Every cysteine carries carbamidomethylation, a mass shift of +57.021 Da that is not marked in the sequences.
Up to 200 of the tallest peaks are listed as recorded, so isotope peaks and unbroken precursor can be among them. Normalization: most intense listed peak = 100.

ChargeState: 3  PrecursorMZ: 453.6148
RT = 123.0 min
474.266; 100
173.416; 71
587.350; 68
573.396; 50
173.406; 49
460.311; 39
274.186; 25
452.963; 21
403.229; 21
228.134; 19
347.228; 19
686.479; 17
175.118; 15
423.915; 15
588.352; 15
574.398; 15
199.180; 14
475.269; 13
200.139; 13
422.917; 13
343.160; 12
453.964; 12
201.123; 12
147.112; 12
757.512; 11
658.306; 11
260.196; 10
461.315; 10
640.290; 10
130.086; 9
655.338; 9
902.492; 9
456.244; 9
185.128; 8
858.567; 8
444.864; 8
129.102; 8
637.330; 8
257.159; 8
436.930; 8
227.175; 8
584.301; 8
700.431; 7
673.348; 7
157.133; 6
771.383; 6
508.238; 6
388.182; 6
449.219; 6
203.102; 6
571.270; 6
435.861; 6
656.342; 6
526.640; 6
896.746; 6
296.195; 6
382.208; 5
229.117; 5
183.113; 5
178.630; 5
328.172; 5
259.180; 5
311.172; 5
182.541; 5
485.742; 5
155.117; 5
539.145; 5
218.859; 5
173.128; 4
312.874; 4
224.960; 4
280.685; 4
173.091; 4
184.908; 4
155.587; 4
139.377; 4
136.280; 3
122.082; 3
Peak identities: 147.112 y1; 260.196 y2; 347.228 y3; 460.311 y4; 573.396 y5; 686.479 y6; 757.512 y7; 858.567 y8; 203.102 b2; 388.182 b4; 673.348 b7; 129.102 y1-H2O; 130.086 y1-NH3; 584.301 b6-H2O; 655.338 b7-H2O; 461.315 y4 iso1; 574.398 y5 iso1; 656.342 b7-H2O iso1
Sequences that fit:
1) TTQGLTALLLSLK (0.99)
Modifications: none; Molecular formula: C61H111N15O19; Precursor error: +3.3 ppm; Explained intensity: 25%; Bonds covered: 10 of 12; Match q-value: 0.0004; From protein: Vacuolar protein sorting-associated protein 45 (VPS45, Q9NRW7)

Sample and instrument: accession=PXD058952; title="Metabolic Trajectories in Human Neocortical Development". The specimen is from Homo sapiens. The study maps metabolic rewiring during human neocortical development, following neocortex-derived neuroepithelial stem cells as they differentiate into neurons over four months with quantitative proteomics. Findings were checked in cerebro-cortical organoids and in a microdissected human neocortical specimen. Protein cleavage by trypsin. Fragmentation was carried out by HCD, with Orbitrap Fusion as the instrument.